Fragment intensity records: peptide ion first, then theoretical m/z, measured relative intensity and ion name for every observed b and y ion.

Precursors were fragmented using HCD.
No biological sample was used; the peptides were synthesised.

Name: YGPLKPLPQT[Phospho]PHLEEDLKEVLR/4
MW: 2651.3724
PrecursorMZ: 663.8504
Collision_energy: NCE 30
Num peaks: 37
175.1190 50 y1
221.0921 60 b2
288.2030 30 y2
318.1448 110 b3
322.7081 120 y5²⁺
379.2502 999 y6²⁺
387.2714 70 y3
431.2289 90 b4
433.7604 20 b8²⁺
436.7636 60 y7²⁺
460.9209 20 y11³⁺
493.2718 370 y12³⁺
497.7896 20 b9²⁺
501.2849 60 y8²⁺
516.3140 420 y4
559.3239 100 b5
622.3483 80 y10²⁺
628.6469 280 y15³⁺
644.4090 80 y5
656.3766 30 b6
690.8777 40 y11²⁺
698.6926 240 y17³⁺
705.3525 50 b12²⁺
739.4041 210 y12²⁺
741.3909 100 y18³⁺
769.4607 140 b7
811.4365 80 y20³⁺
826.4158 50 b14²⁺
830.4437 100 y21³⁺
890.9371 30 b15²⁺
942.4668 150 y15²⁺
948.4506 380 b16²⁺
994.5720 40 b9
1004.9926 50 b17²⁺
1047.5352 50 y17²⁺
1175.5861 20 b10
1477.8009 20 y12

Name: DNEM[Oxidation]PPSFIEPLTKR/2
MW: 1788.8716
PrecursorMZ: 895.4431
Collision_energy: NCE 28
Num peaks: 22
175.1190 40 y1
230.0771 60 b2
303.2139 10 y2
359.1198 220 b3
404.2616 20 y3
506.1552 140 b4
594.3428 60 y10²⁺
603.2079 10 b5
614.3984 150 y5
642.8691 999 y11²⁺
716.3868 120 y12²⁺
743.4410 80 y6
780.9081 40 y13²⁺
837.9296 60 y14²⁺
856.5251 60 y7
934.3611 20 b8
1003.5935 40 y8
1047.4452 20 b9
1090.6255 30 y9
1176.4878 10 b10
1187.6783 150 y10
1284.7311 509 y11

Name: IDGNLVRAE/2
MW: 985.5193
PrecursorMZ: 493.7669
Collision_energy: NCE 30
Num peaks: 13
148.0604 340 y1
219.0975 40 y2
229.1183 350 b2
286.1397 60 b3
375.1987 280 y3
400.1827 100 b4
474.2671 480 y4
513.2667 20 b5
587.3511 280 y5
612.3351 30 b6
701.3940 130 y6
758.4155 999 y7
873.4424 919 y8

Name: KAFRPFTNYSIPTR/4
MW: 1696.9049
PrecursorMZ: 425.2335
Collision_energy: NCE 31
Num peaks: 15
175.1190 170 y1
187.1133 160 y3²⁺
276.1666 100 y2
373.2194 999 y3
374.2187 180 b6²⁺
424.7425 40 b7²⁺
481.7640 250 b8²⁺
486.3035 70 y4
503.3089 20 b4
563.2957 140 b9²⁺
573.3355 40 y5
598.3090 90 y10²⁺
606.8116 90 b10²⁺
747.4301 10 b6
962.5207 60 b8

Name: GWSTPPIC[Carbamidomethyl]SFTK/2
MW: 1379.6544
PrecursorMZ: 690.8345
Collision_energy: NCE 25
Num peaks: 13
147.1128 10 y1
244.1080 440 b2
248.1605 20 y2
331.1401 60 b3
432.1878 40 b4
475.2442 440 y8²⁺
482.2609 20 y4
525.7681 60 y9²⁺
642.2916 40 y5
852.4284 120 y7
949.4811 999 y8
1050.5288 110 y9
1137.5609 240 y10

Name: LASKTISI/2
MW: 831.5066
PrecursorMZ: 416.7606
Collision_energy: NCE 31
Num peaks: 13
132.1019 639 y1
185.1284 739 b2
219.1339 859 y2
272.1605 60 b3
332.2180 30 y3
400.2554 80 b4
433.2657 70 y4
501.3031 579 b5
561.3607 190 y5
614.3872 60 b6
648.3926 999 y6
701.4192 340 b7
719.4298 669 y7

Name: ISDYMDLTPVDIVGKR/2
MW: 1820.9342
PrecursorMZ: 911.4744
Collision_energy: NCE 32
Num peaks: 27
175.1190 120 y1
201.1234 60 b2
316.1503 220 b3
360.2354 80 y3
442.2716 40 y8²⁺
459.3038 60 y4
479.2137 60 b4
492.7955 20 y9²⁺
572.3879 190 y5
610.2542 30 b5
672.3712 10 y12²⁺
687.4148 60 y6
725.2811 90 b6
753.9029 20 y13²⁺
786.4832 20 y7
811.4163 20 y14²⁺
838.3651 30 b7
854.9324 20 y15²⁺
883.5359 999 y8
939.4128 20 b8
984.5837 480 y9
1097.6677 240 y10
1212.6947 370 y11
1343.7351 210 y12
1506.7985 40 y13
1621.8254 30 y14
1708.8574 20 y15

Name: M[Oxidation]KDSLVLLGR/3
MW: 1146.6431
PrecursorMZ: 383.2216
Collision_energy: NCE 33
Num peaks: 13
173.1159 10 y3²⁺
175.1190 300 y1
229.6579 30 y4²⁺
232.1404 420 y2
276.1376 80 b2
345.2245 799 y3
391.1646 80 b3
458.3085 999 y4
478.1966 90 b4
557.3770 180 y5
591.2807 290 b5
690.3491 90 b6
803.4332 20 b7

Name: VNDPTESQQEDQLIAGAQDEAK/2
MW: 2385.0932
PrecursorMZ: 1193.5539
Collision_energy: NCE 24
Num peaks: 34
147.1128 30 y1
218.1499 50 y2
329.1456 40 b3
347.1925 60 y3
462.2195 110 y4
527.2460 40 b5
590.2780 210 y5
656.2886 180 b6
661.3151 80 y6
718.3366 609 y7
743.3206 110 b7
789.3737 999 y8
871.3792 100 b8
902.4578 390 y9
999.4378 90 b9
1015.5419 150 y10
1029.4847 709 y19²⁺
1086.9982 230 y20²⁺
1128.4803 80 b10
1143.6005 100 y11
1144.0197 40 y21²⁺
1243.5073 70 b11
1258.6273 180 y12
1371.5659 80 b12
1387.6699 180 y13
1484.6499 160 b13
1515.7285 140 y14
1597.7340 280 b14
1643.7871 80 y15
1668.7711 120 b15
1725.7926 20 b16
1730.8191 220 y16
1796.8297 50 b17
1859.8617 40 y17